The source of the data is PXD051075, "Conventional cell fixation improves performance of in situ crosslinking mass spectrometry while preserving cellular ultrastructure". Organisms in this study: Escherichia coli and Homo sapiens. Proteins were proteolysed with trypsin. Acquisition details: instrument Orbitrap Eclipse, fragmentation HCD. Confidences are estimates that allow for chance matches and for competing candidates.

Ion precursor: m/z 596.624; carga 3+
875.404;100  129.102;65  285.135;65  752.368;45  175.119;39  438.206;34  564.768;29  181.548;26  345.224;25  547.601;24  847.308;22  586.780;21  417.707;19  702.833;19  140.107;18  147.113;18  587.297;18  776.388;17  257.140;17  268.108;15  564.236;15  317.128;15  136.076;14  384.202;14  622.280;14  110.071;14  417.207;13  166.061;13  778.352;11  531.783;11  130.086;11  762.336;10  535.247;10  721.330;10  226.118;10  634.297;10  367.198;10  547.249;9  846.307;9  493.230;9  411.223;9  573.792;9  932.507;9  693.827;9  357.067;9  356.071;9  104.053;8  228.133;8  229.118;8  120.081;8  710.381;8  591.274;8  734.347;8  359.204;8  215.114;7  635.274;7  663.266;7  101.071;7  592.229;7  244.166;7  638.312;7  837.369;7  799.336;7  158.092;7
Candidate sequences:
  FHVEEEGK(prop)GKDASGNK | fairly high, 85%
PTMs: propionylation on K8
Cleavages seen: 9 of 15
Source protein: Phosphoglycerate kinase 1 (PGK1, P00558)
Taxon: Homo sapiens
Observed mass: 1786.850 Da
Order taken from the database: E6-K8, D11-N15
Peak annotations:
* 129.10 = y1-H2O
* 285.14 = b2
* 752.37 = y14(2+)
* 547.60 = y15(3+)
* 702.83 = y13(2+)
* 147.11 = y1
* 776.39 = y8
* 257.14 = a2
* 384.20 = b3
* 110.07 = immonium H
* 130.09 = y1-NH3
* 535.25 = b9(2+)
* 573.79 = y11(2+)
* 693.83 = y13-H2O(2+)
* 120.08 = immonium F
* 591.27 = y6
* 638.31 = y12(2+)